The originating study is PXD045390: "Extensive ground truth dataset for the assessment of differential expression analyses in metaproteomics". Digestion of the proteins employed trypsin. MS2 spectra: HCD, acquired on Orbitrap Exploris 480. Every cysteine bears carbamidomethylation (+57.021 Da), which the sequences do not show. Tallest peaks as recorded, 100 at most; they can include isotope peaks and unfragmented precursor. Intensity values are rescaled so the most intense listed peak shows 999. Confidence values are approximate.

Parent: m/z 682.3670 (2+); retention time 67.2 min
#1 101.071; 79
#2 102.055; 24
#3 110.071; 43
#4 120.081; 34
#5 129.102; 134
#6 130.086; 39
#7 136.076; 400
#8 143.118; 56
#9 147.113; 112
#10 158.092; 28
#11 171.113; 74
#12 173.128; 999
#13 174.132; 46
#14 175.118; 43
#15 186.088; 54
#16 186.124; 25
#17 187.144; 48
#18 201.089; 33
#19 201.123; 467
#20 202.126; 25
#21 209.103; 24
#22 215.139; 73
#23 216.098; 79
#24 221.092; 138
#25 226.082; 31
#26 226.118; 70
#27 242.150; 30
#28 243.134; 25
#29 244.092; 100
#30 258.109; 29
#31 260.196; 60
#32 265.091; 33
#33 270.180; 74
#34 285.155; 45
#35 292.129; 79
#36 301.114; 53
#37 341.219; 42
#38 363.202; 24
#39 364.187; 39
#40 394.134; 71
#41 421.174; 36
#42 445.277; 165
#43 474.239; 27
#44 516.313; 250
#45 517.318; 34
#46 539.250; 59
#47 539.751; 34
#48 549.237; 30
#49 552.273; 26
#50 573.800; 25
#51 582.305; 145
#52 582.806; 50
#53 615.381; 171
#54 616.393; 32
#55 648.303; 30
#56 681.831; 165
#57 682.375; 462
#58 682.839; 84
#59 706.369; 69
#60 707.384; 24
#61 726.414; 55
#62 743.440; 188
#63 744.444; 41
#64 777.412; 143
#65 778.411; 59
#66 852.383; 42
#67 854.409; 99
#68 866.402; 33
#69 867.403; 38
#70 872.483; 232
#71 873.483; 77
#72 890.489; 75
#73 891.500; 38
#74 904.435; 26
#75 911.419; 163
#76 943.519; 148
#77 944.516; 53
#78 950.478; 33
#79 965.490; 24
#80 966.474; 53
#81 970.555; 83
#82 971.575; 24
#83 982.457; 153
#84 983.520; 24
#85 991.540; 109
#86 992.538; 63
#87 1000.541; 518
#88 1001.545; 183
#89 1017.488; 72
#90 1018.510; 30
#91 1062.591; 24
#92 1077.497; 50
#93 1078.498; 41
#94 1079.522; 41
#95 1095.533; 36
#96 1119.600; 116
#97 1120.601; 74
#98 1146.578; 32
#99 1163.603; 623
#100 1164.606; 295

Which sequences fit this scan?
TVYGAEQVAGQLK - secure

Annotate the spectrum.
101.07 [imm(Q)] | 102.06 [imm(E)] | 129.10 [y1-H2O] | 130.09 [y1-NH3] | 136.08 [imm(Y)] | 143.12 [internal VA-CO] | 147.11 [y1] | 158.09 [internal GQ-CO] | 171.11 [internal VA] | 173.13 [a2] | 174.13 [a2 isotope] | 186.09 [internal GQ] | 201.12 [b2] | 202.13 [b2 isotope] | 221.09 [internal YG] | 242.15 [internal QL] | 258.11 [internal EQ] | 260.20 [y2] | 292.13 [internal YGA] | 364.19 [b3] | 421.17 [internal YGAE] | 445.28 [y4] | 474.24 [b5-H2O] | 516.31 [y5] | 517.32 [y5 isotope] | 582.31 [y11(2+)] | 582.81 [y11(2+) isotope] | 615.38 [y6] | 726.41 [y7-NH3] | 743.44 [y7] | 744.44 [y7 isotope] | 872.48 [y8] | 873.48 [y8 isotope] | 943.52 [y9] | 944.52 [y9 isotope] | 983.52 [y10-NH3] | 1000.54 [y10] | 1001.55 [y10 isotope] | 1146.58 [y11-NH3] | 1163.60 [y11] | 1164.61 [y11 isotope]